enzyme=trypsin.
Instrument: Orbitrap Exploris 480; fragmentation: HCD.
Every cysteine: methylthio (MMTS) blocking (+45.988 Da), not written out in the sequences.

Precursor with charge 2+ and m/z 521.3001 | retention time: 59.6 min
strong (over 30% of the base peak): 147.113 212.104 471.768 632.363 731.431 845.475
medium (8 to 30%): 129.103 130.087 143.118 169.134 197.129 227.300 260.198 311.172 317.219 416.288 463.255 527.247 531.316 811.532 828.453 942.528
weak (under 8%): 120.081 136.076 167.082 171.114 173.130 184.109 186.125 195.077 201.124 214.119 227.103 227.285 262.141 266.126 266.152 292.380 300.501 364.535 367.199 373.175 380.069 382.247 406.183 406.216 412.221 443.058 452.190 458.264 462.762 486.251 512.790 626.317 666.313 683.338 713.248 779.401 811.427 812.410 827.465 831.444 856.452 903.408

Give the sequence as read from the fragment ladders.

At charge 2+, a precursor m/z of 521.3001 gives a neutral mass of 1040.586 Da.

The y series goes from the C-terminus, and its starting value is water plus a proton (19.018):
y1 147.113: +128.095 = K
y2 260.198: +113.085 = L/I
y3 317.219: +57.021 = G
y4 416.288: +99.069 = V
y5 531.316: +115.028 = D
y6 632.363: +101.047 = T
y7 731.431: +99.068 = V
y8 845.475: +114.044 = N
y9 942.528: +97.053 = P
From: last y ion; to: whole peptide (MH+); difference: 99.06 = V

In the b series, reading runs from the N-terminus and begins at a proton (1.007):
b2 197.129: +196.122 = a gap (could be P + V, in either order)
b3 311.172: +114.043 = N
b ion 626.317: +315.145 = a gap, left open

With a calculated mass of 1040.587 Da, VPNVTDVGLK is the matched peptide. The steps do not tell L from I, so the letters chosen there are not shown by the ladders.

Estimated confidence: high, 99%
Identified fragments:
  129.103 y1-H2O+
  130.087 y1-NH3+
  143.118 int(GL-CO)
  147.113 y1+
  169.134 a2+
  171.114 int(GL)
  173.130 int(VT-CO)
  184.109 int(PN-CO)
  186.125 int(NV-CO)
  197.129 b2+
  201.124 int(VT)
  212.104 int(PN)
  214.119 int(NV)
  260.198 y2+
  311.172 b3+
  317.219 y3+
  373.175 int(TDVG)
  412.221 int(PNVT)
  416.288 y4+
  462.762 y9-H2O++
  463.255 y9-NH3++
  471.768 y9++
  512.790 parent-NH3++
  527.247 int(PNVTD)
  531.316 y5+
  626.317 b6+
  632.363 y6+
  731.431 y7+
  827.465 y8-H2O+
  828.453 y8-NH3+
  845.475 y8+
  942.528 y9+